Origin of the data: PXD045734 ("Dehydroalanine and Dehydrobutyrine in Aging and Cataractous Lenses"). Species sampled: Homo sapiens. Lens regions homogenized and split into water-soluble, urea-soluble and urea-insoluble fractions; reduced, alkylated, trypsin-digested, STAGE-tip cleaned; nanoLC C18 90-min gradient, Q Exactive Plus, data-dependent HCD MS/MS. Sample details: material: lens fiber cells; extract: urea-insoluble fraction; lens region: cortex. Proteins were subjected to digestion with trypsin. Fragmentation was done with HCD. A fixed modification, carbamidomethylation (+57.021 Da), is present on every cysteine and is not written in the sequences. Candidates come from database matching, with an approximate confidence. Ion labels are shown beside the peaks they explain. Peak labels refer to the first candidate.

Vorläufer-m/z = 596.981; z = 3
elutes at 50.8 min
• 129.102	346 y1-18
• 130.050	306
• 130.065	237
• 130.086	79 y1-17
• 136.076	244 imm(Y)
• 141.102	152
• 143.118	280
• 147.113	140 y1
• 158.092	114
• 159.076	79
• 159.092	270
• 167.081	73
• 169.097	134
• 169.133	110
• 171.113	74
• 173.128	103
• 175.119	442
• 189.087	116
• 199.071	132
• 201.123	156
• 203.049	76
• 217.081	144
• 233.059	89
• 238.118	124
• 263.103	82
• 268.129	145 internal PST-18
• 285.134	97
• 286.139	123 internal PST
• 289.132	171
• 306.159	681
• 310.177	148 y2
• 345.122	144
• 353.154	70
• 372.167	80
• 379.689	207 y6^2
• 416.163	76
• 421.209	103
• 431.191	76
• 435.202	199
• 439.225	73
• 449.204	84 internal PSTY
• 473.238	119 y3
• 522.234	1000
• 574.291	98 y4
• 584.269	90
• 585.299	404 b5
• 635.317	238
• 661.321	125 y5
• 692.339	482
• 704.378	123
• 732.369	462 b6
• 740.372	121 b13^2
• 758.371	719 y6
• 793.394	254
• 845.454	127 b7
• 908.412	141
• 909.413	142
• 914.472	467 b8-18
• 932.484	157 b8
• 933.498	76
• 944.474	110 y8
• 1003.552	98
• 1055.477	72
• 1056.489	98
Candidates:
  ERGLEFLSVPSTYYK [very strong, 99%]
Modifications: none | Molecular formula: C83H125N19O25 | Theoretical neutral mass: 1787.9094 Da | Matched intensity: 36% | Cleavages seen: 10 of 14 | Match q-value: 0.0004 | From protein: 4-hydroxyphenylpyruvate dioxygenase (HPD, P32754) | Position in protein: 283-297 | Precursor neutral mass: 1787.921 Da | Order not fixed by the main ion series: E1-E5